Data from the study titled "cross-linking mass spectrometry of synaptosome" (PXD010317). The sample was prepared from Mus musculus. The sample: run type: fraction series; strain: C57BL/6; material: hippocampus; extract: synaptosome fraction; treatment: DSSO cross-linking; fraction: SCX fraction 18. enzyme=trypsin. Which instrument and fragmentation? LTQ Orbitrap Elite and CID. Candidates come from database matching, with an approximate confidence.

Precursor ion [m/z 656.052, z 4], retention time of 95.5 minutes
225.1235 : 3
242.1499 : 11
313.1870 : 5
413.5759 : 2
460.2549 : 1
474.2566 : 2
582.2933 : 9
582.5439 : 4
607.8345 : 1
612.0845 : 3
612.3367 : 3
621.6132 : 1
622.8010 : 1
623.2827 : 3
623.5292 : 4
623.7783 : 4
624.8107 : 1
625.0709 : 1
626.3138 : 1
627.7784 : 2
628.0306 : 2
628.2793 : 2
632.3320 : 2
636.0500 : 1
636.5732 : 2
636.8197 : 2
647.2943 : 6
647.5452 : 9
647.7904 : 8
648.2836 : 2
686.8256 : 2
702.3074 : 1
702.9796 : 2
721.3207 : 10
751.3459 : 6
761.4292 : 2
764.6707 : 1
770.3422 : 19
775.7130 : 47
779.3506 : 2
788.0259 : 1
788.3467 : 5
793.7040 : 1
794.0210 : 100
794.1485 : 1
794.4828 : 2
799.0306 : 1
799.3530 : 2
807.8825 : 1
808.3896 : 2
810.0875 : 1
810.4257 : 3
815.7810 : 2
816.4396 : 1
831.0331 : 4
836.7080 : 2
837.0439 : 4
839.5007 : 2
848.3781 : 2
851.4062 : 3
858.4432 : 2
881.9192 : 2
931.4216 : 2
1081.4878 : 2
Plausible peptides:
1) LQAFGNEC[+57.0215]SIEQMEHVRGMQEK	very high
Monoisotopic mass: 2620.1832 Da | Cleavages seen: 11 of 21 | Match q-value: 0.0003 | Observed mass: 2620.179 Da | Residues whose order the peaks leave open: N6-E7, M13-K22
Assigned peaks: 794.0210 y20^3+, 770.3422 y19^3+, 242.1499 b2, 721.3207 y18^3+, 751.3459 y12^2+, 313.1870 b3, 837.0439 y21^3+ M+1, 851.4062 y14^2+, 225.1235 b2-17, 628.2793 y21^4+ M+2, 628.0306 y21^4+ M+1, 686.8256 y11^2+, 931.4216 y15^2+, 836.7080 y21^3+, 808.3896 y13^2+ M+1, 627.7784 y21^4+, 460.2549 b4, 807.8825 y13^2+, 702.3074 y17^3+, 622.8010 y10^2+